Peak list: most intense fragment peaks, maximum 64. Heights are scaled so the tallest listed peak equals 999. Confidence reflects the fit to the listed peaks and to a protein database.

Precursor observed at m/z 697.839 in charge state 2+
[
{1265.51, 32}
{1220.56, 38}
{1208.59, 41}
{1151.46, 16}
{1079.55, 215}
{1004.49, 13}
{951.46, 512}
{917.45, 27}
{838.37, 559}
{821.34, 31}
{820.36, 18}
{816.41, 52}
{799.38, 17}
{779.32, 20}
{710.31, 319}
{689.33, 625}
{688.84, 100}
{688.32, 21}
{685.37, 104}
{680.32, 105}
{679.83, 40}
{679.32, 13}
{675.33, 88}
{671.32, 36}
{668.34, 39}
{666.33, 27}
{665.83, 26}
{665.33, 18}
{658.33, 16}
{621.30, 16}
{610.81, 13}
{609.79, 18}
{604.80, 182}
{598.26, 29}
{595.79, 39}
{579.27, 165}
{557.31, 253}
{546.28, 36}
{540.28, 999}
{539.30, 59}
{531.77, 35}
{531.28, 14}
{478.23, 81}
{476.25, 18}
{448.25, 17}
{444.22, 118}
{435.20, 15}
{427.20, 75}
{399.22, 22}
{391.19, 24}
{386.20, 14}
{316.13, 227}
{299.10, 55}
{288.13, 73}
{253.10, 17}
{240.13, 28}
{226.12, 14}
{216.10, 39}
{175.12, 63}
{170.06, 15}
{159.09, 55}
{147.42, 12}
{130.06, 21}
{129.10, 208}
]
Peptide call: WEKLQMTSSER
Reliability: near certain
Mods: none; Theoretical neutral mass: 1393.6660 Da; Explained intensity: 83%; Backbone bonds with an ion: 9 of 10; Order not shown by the fragments: S9-E10
Interpreted peaks: {"159.09": "imm. W", "175.12": "y1", "288.13": "a2", "316.13": "b2", "391.19": "y3", "427.20": "b3-NH3", "444.22": "b3", "478.23": "y4", "531.28": "y9-H2O++", "531.77": "y9-NH3++", "539.30": "b4-H2O", "540.28": "y9++", "557.31": "b4", "579.27": "y5", "595.79": "y10-H2O++", "604.80": "y10++", "668.34": "b5-NH3", "685.37": "b5", "688.84": "prec-H2O++", "689.33": "prec-NH3++", "710.31": "y6", "799.38": "b6-NH3", "816.41": "b6", "820.36": "y7-H2O", "821.34": "y7-NH3", "838.37": "y7", "917.45": "b7", "951.46": "y8", "1004.49": "b8", "1079.55": "y9", "1208.59": "y10", "1220.56": "b10"}

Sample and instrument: Conditions of this sample: run type: standard. These are HCD spectra. No biological sample was used; the peptides were synthesised.